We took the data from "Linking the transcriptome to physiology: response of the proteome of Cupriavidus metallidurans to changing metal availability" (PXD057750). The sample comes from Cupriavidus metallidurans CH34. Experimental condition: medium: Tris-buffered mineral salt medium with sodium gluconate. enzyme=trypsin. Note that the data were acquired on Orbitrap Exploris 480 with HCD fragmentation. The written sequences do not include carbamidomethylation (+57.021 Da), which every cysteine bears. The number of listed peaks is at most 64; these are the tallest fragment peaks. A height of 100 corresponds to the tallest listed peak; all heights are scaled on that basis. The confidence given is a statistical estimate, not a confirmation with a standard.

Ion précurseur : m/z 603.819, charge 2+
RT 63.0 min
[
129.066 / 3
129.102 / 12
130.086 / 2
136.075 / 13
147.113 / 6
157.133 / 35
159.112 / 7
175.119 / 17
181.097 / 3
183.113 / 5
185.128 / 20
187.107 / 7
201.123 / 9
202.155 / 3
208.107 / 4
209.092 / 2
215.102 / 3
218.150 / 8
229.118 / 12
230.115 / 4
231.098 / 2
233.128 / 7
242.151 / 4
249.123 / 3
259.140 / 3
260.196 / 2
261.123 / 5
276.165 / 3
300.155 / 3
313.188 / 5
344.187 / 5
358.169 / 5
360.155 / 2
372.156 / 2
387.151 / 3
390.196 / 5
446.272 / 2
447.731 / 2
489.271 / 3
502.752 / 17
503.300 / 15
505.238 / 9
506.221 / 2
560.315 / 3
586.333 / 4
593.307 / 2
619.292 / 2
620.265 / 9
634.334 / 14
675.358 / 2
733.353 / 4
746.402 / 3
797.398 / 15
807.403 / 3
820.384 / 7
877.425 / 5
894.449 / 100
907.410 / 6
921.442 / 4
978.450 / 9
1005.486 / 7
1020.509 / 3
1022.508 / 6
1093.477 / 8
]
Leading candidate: ALQPYMGGITR
Certainty: 99%
Modifications: none
Chemical formula: C53H87N15O15S
Cleavages seen: 7 of 10
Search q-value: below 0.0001
From protein: Serine--tRNA ligase (serS, Q1LQJ5)
Location: 420-430
Observed mass: 1205.623 Da
Order taken from the database: A1-L2, M6-G7, G8-I9
Assigned peaks: y1 = 175.12, y2 = 276.17, y4 = 446.27, y6 = 634.33, y7 = 797.40, y8 = 894.45, y8(2+) = 447.73, y9 = 1022.51, b2 = 185.13, b3 = 313.19, y2-17 = 259.14, y7-18(2+) = 390.20, y8-17 = 877.43, y9-17 = 1005.49, y9-18(2+) = 502.75, a2 = 157.13, int(PY-28) = 233.13, int(LQ) = 242.15, int(PY) = 261.12, int(PYMGGI) = 619.29, Y immonium = 136.08